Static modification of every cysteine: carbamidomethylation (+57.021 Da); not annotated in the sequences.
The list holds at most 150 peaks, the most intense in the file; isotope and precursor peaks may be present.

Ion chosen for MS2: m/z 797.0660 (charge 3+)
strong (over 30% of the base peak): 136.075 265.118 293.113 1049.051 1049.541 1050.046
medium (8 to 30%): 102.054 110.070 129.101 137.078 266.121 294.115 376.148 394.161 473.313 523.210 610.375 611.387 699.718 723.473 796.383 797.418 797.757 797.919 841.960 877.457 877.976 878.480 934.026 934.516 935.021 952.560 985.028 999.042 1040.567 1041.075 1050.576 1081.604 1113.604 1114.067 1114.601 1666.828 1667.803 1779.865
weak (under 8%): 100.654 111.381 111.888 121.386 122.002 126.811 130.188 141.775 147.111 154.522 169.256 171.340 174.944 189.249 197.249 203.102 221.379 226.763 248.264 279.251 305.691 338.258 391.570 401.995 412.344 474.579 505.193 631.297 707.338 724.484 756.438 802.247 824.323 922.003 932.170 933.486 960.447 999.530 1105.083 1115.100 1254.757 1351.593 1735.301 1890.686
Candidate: YETELAMRQSVENDIHGLRK
Conf.: 90%
PTMs: none
Elemental formula: C101H165N31O34S
Mass error: -3.9 ppm
Protein: Keratin, type I cytoskeletal 18 (KRT18, P05783)
Position in protein: 168-187
Measured neutral mass: 2388.176 Da
Order not fixed by the main ion series: Y1-E2, M7-D14, G17-R19
Explained peaks: 102.054 -> Imm-E, 110.070 -> Imm-H, 129.101 -> y1-H2O, 136.075 -> Imm-Y, 137.078 -> Imm-Y isotope, 147.111 -> y1, 265.118 -> a2, 266.121 -> a2 isotope, 293.113 -> b2, 294.115 -> b2 isotope, 305.691 -> y5^2+, 376.148 -> b3-H2O, 394.161 -> b3, 473.313 -> y4, 505.193 -> b4-H2O, 523.210 -> b4, 610.375 -> y5, 707.338 -> b6, 723.473 -> y6, 877.457 -> y15^2+, 934.516 -> y8-H2O, 1049.051 -> y18^2+

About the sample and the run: Sample from Homo sapiens. The protease used was trypsin. Precursor fragmentation: HCD.